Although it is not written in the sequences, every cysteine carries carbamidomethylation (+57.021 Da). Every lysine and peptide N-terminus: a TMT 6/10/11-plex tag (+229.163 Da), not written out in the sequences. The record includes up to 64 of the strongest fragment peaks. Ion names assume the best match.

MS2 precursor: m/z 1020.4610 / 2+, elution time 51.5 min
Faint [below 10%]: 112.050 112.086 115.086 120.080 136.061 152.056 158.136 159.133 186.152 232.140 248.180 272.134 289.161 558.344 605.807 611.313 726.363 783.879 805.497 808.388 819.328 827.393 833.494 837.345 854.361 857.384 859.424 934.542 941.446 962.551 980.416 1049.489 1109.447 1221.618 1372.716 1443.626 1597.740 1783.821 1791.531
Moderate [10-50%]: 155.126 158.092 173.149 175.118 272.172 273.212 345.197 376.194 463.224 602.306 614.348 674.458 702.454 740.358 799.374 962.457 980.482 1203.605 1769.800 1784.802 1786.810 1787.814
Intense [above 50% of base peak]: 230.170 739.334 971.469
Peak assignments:
175.118 → y(1)
232.140 → y(2)
289.161 → y(3)
376.194 → y(4)
463.224 → y(5)
739.334 → y(7)
854.361 → y(8)
345.197 → b(1)
702.454 → b(2)
833.494 → b(3)
158.092 → y(1)-NH3
272.134 → y(3)-NH3
1109.447 → y(11)-H3PO4
1597.740 → y(13)-H3PO4
799.374 → y(13)-H3PO4^2+
1203.605 → b(7)-H3PO4
602.306 → b(7)-H3PO4^2+
740.358 → b(9)-H3PO4^2+
783.879 → b(10)-H3PO4^2+
827.393 → b(11)-H3PO4^2+
674.458 → a(2)
805.497 → a(3)
971.469 → p-H3PO4^2+
112.086 → imm(R-NH3)
120.080 → imm(F)
230.170 → tag ion
Leading candidate: DKMEGS[+79.9663]DFESSGGR
Match confidence: very high, 99%
Mass error: +0.1 ppm
Matched intensity: 59%
Bonds covered: 10 of 13
Organism: Homo sapiens
Stretches of unproven order: E4-S6, F8-E9

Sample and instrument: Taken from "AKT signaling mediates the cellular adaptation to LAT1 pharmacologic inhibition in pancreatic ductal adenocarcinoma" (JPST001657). Sampled organism(s): Homo sapiens. The digesting enzyme was trypsin. Tandem mass spectra were obtained on Q Exactive.